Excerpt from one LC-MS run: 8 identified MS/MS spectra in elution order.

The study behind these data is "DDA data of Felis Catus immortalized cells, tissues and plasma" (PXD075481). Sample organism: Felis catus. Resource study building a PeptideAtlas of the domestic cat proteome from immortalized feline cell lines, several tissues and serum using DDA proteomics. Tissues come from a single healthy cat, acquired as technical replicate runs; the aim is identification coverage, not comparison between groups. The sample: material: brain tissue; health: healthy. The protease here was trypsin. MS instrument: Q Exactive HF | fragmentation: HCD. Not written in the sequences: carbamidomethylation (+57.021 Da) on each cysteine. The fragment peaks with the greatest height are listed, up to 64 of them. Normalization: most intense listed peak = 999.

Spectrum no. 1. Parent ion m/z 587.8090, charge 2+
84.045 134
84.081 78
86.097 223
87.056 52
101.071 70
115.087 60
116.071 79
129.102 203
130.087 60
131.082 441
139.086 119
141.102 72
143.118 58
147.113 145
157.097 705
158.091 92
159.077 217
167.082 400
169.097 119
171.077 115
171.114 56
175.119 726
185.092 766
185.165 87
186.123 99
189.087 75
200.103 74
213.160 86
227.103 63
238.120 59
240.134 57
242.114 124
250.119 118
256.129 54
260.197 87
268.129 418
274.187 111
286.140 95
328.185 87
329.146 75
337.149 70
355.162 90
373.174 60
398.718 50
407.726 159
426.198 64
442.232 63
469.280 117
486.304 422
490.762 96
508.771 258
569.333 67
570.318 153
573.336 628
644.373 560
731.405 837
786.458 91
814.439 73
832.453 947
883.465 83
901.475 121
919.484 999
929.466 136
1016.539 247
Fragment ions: {"86.097": "immonium L/I", "131.082": "a2+", "141.102": "int AP-CO", "157.097": "int PS-CO", "158.091": "y1-NH3+", "159.077": "b2+", "167.082": "int PS-H2O", "169.097": "int AP", "171.077": "int ST-H2O", "175.119": "y1+", "185.092": "int PS", "189.087": "int ST", "238.120": "b3-H2O+", "256.129": "b3+", "268.129": "int PST-H2O", "286.140": "int PST", "373.174": "int PSTS", "407.726": "y8-H2O++", "426.198": "b5-H2O+", "469.280": "y4-NH3+", "486.304": "y4+", "508.771": "y10++", "573.336": "y5+", "644.373": "y6+", "731.405": "y7+", "814.439": "y8-H2O+", "832.453": "y8+", "901.475": "y9-H2O+", "919.484": "y9+", "1016.539": "y10+"}
Leading candidate: SAPSTSASPTLR
ID confidence: firm
Alternative assignments: n/a
Chemical formula: C48H83N15O19
Error: +3.8 ppm
Cleavages seen: 8 of 11
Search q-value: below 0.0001
Species: Felis catus
Order not shown by the fragments: S1-A2, P9-L11

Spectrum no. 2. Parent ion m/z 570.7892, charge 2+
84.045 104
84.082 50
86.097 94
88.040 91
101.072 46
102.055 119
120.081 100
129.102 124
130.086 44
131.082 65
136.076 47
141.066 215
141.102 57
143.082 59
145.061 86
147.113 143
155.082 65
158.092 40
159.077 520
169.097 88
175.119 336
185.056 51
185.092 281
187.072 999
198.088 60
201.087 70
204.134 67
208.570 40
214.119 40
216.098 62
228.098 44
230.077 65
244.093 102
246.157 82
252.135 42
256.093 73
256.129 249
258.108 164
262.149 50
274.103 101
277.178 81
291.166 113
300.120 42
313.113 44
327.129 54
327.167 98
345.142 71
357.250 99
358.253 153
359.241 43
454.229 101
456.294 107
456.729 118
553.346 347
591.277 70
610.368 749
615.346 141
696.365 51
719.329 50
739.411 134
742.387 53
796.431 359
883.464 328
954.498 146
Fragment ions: {"84.045": "immonium E-H2O", "86.097": "immonium L/I", "102.055": "immonium E", "145.061": "int SG", "155.082": "int GP", "158.092": "y1-NH3+", "159.077": "a2+", "175.119": "y1+", "187.072": "b2+", "198.088": "int ASG-H2O", "201.087": "int EA", "216.098": "int ASG", "244.093": "int GEG", "246.157": "y2+", "252.135": "int GPP", "256.093": "int SGE-H2O", "258.108": "b3+", "274.103": "int SGE", "327.129": "b4-H2O+", "345.142": "b4+", "359.241": "y3+", "456.294": "y4+", "553.346": "y5+", "610.368": "y6+", "739.411": "y7+", "796.431": "y8+", "883.464": "y9+", "954.498": "y10+"}
Leading candidate: GEASGEGPPLAR
ID confidence: firm
Alternative assignments: n/a
Chemical formula: C47H77N15O18
Error: +5.9 ppm
Cleavages seen: 10 of 11
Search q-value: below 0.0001
Species: Felis catus
Order not shown by the fragments: G1-E2

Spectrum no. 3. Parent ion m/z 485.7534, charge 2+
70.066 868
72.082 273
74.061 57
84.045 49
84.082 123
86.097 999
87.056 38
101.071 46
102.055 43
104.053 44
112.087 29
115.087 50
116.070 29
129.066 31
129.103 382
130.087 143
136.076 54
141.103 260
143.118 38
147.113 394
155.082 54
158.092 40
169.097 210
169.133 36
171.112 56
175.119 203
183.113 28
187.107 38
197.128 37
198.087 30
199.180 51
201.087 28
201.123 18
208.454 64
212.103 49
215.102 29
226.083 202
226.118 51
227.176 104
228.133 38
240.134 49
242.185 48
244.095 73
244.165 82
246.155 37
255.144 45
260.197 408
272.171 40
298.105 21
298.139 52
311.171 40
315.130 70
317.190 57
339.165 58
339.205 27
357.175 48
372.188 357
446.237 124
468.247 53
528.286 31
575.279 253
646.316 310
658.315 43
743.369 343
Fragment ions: {"70.066": "immonium P", "84.045": "immonium E-H2O", "86.097": "immonium L/I", "87.056": "a2+", "102.055": "immonium E", "112.087": "immonium R-NH3", "141.103": "int PA-CO", "143.118": "int GL-CO", "158.092": "y1-NH3+", "169.097": "int PA", "171.112": "int GL", "175.119": "y1+", "201.087": "int AE", "228.133": "b3+", "246.155": "y2+", "298.139": "int PAE", "317.190": "y3+", "339.205": "int GLPA", "372.188": "y7++", "446.237": "y4+", "575.279": "y5+", "646.316": "y6+", "743.369": "y7+"}
Leading candidate: GGLPAEEAAR
ID confidence: firm
Alternative assignments: n/a
Chemical formula: C40H67N13O15
Error: +4.4 ppm
Cleavages seen: 7 of 9
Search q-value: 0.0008
Species: Felis catus
Order not shown by the fragments: G1-L3

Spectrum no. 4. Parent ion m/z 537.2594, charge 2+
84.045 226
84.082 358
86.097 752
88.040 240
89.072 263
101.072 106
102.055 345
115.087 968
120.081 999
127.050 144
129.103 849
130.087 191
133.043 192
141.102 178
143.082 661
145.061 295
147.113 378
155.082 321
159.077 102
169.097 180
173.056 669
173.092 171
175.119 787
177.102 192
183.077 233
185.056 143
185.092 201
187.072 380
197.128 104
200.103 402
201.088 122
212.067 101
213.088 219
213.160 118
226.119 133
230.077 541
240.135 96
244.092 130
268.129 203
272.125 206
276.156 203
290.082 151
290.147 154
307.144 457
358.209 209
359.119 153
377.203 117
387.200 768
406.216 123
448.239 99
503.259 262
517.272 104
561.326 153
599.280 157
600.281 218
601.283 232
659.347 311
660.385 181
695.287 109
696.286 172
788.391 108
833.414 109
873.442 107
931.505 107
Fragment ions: {"84.045": "immonium E-H2O", "102.055": "immonium E", "175.119": "y1+", "185.092": "b2+", "268.129": "b3-H2O+", "503.259": "y5+", "659.347": "y7+", "788.391": "y8+"}
Leading candidate: [+42.0106]-AATEGVGEAAR
ID confidence: good
Alternative assignments: n/a
Chemical formula: C43H72N14O18
Error: -9.9 ppm
Cleavages seen: 5 of 10
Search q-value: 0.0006
Species: Felis catus
Order not shown by the fragments: A1-A2, G5-V6, G7-A10
Apparently also in the isolation window: DGGELPDPDR (2+), giving b2+ 173.056, b3+ 230.077, y2+ 290.147, b4+ 359.119, y3+ 387.200, y5+ 599.280

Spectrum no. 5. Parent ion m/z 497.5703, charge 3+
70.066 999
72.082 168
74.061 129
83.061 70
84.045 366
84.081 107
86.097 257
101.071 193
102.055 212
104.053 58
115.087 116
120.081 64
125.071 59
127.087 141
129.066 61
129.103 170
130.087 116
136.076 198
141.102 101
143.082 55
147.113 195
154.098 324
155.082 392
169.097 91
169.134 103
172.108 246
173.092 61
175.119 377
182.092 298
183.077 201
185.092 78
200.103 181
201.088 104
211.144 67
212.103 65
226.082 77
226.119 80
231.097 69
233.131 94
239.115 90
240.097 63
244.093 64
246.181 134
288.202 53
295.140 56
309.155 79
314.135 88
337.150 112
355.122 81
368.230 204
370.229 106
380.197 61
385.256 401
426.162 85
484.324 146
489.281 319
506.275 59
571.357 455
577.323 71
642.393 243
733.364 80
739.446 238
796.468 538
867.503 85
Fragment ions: {"72.082": "immonium V", "74.061": "y1++", "84.045": "immonium E-H2O", "84.081": "immonium K-NH3", "101.071": "immonium Q", "102.055": "a1+", "129.103": "y1-H2O+", "130.087": "y1-NH3+", "147.113": "y1+", "226.082": "b2-H2O+", "244.093": "b2+", "246.181": "y2+", "355.122": "b3-H2O+", "380.197": "y7-H2O++", "426.162": "b4-H2O+", "577.323": "y5+"}
Leading candidate: ENEAQAAAETTEVK
ID confidence: good
Alternative assignments: n/a
Chemical formula: C60H99N17O27
Error: -0.4 ppm
Cleavages seen: 4 of 13
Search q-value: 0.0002
Species: Felis catus
Order not shown by the fragments: E1-N2, E3-E9, T10-E12
Apparently also in the isolation window: QAGPASVPLR (2+), giving y1+ 175.119, b2+ 200.103, y2+ 288.202, y3+ 385.256, y4+ 484.324, y5+ 571.357, y6+ 642.393, y7+ 739.446, y8+ 796.468, y9+ 867.503

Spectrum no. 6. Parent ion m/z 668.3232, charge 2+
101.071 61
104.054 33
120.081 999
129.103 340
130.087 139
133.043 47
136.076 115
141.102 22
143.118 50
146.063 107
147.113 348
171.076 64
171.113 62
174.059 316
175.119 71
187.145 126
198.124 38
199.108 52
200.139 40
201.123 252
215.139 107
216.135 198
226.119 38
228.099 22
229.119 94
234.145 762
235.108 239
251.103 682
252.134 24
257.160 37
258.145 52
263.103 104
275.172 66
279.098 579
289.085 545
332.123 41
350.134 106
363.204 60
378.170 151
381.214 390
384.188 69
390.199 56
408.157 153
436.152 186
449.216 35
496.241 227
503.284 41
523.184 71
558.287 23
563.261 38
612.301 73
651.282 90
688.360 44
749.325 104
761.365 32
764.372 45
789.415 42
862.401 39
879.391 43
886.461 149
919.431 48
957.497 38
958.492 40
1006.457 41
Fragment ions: {"129.103": "y1-H2O+", "130.087": "y1-NH3+", "133.043": "immonium C(cam)", "147.113": "y1+", "200.139": "y2-H2O+", "201.123": "a2+", "229.119": "b2+", "449.216": "y4+", "563.261": "y5+", "749.325": "y7+", "862.401": "y8+", "919.431": "y9+", "1006.457": "y10+"}
Leading candidate: DLTSGLGENACAK
ID confidence: good
Alternative assignments: n/a
Chemical formula: C53H90N16O22S
Error: +13.6 ppm
Cleavages seen: 8 of 12
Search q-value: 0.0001
Species: Felis catus
Order not shown by the fragments: D1-L2, G7-E8, A10-A12
Apparently also in the isolation window: DYVAPTANLDQK (2+), giving y2+ 275.172, b2+ 279.098, y3+ 390.199, y4+ 503.284, y6+ 688.360, y7+ 789.415, y8+ 886.461, y9+ 957.497

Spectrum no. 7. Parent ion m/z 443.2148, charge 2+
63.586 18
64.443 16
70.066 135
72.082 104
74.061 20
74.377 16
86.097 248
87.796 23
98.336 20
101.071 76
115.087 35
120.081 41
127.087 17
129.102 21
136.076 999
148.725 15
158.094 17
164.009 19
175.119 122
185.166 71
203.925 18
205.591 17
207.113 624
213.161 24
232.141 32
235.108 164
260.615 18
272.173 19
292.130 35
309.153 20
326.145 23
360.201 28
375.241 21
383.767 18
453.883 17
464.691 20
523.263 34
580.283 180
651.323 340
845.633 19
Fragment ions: {"101.071": "immonium Q", "136.076": "immonium Y", "158.094": "y1-NH3+", "175.119": "y1+", "207.113": "a2+", "232.141": "y2+", "235.108": "b2+", "292.130": "int YQ", "360.201": "y3+", "523.263": "y4+", "580.283": "y5+", "651.323": "y6+"}
Leading candidate: AYAGYQGR
ID confidence: firm
Alternative assignments: n/a
Chemical formula: C39H56N12O12
Error: +1.1 ppm
Cleavages seen: 6 of 7
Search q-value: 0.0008
Species: Felis catus
Order not shown by the fragments: A1-Y2

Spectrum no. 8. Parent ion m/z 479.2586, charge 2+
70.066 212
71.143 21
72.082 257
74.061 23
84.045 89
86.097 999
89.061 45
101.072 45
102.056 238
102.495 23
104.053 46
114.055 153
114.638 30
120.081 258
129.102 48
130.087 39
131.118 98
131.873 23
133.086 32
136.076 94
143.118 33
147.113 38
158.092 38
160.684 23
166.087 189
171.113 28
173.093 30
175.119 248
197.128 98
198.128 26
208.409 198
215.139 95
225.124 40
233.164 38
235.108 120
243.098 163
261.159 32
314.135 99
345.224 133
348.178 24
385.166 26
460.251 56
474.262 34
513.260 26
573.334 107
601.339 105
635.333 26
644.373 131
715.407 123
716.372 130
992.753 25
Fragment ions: {"72.082": "immonium V", "84.045": "immonium E-H2O", "86.097": "immonium L/I", "102.056": "immonium E", "114.055": "b1+", "143.118": "int AV-CO", "158.092": "y1-NH3+", "171.113": "int AV", "175.119": "y1+", "243.098": "b2+", "314.135": "b3+", "345.224": "y3+", "385.166": "b4+", "460.251": "y4+", "573.334": "y5+", "644.373": "y6+", "715.407": "y7+"}
Leading candidate: [+42.0106]-AEAALDAVR
ID confidence: firm
Alternative assignments: n/a
Chemical formula: C40H68N12O15
Error: +10.4 ppm
Cleavages seen: 7 of 8
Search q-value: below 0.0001
Species: Felis catus
Order not shown by the fragments: A7-V8